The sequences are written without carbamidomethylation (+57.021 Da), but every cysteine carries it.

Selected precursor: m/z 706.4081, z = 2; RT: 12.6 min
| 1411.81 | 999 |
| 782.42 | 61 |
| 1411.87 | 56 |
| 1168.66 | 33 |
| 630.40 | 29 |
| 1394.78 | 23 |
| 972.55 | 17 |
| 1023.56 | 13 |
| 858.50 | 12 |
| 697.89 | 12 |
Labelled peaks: 630.40 y5, 858.50 y7 +LD, 972.55 y8 +N, 1168.66 y10 +PV, 782.42 b7, 1023.56 b9 +LQ, 697.89 p-17(2+), 1411.81 p
Proposed peptides:
1) SRPVNLDLQTIR (0.90)
Molecular formula: C60H106N20O19
Calculated mass: 1410.7943 Da
Intensity explained: 94%
Neutral mass: 1410.802 Da

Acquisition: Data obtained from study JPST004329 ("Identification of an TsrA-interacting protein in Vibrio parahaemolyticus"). The digesting enzyme was trypsin.